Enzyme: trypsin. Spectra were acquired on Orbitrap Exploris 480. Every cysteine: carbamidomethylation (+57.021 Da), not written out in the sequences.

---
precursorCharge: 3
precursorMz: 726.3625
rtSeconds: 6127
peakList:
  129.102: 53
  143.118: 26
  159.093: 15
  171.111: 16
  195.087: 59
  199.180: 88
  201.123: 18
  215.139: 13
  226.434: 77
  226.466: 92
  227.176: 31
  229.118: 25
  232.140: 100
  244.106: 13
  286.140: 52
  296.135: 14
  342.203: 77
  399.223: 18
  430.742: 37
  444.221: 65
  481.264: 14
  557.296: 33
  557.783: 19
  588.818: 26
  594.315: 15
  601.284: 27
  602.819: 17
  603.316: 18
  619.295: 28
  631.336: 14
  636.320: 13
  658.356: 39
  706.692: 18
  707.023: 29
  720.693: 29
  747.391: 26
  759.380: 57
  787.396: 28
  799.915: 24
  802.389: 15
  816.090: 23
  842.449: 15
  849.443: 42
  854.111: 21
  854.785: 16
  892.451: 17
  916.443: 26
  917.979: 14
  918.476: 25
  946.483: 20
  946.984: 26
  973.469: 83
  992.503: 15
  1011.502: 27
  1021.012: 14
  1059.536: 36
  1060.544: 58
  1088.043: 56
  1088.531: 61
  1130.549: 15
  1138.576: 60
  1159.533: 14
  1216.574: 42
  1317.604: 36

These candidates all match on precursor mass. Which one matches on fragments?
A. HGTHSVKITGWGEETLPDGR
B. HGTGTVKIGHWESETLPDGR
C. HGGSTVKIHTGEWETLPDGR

Best fit: A
Matched b and y ions per candidate: 18 for A, 8 for B and 8 for C.

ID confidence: 99%
Peaks accounted for:
159.093: immonium W
195.087: b2
232.140: y2
296.135: b3
430.742: b8²⁺
444.221: y4
481.264: b9²⁺
557.296: y5
601.284: b6-H2O
602.819: b11²⁺
603.316: b11²⁺ iso1
619.295: b6
631.336: b12²⁺
658.356: y6
720.693: parent-NH3³⁺
747.391: b7
787.396: y7
802.389: b15-NH3²⁺
842.449: b8-H2O
916.443: y8
973.469: y9
1011.502: y19-H2O²⁺
1159.533: y10
1216.574: y11
1317.604: y12